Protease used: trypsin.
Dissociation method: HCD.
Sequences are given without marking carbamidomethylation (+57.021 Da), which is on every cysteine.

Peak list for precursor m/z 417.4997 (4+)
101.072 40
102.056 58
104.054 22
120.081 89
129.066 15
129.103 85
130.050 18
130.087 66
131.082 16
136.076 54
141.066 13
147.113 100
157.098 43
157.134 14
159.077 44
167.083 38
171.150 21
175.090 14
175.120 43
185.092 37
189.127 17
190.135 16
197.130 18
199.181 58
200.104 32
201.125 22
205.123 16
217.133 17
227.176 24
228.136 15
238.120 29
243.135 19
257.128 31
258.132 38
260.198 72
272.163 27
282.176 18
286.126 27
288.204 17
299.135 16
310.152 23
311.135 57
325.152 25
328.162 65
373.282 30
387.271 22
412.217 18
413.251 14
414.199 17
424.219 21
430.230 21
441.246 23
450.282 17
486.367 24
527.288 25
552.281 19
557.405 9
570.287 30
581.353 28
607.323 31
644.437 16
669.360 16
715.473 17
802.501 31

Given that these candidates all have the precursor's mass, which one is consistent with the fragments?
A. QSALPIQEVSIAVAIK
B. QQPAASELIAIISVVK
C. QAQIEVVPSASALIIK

C, sequence QAQIEVVPSASALIIK. Matched b and y ions by option: 2 for A, 2 for B and 14 for C.

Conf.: near certain, 99%
Fragment ions:
101.072,a1+
102.056,imm. E
129.103,y1-H2O+
130.087,y1-NH3+
147.113,y1+
200.104,b2+
260.198,y2+
272.163,internal-SAL
310.152,b3-H2O+
311.135,b3-NH3+
328.162,b3+
373.282,y3+
413.251,a4+
414.199,internal-PSASA
424.219,b4-NH3+
441.246,b4+
450.282,y9++
486.367,y4+
527.288,internal-PSASAL
552.281,b5-H2O+
557.405,y5+
570.287,b5+
644.437,y6+
669.360,b6+
715.473,y7+
802.501,y8+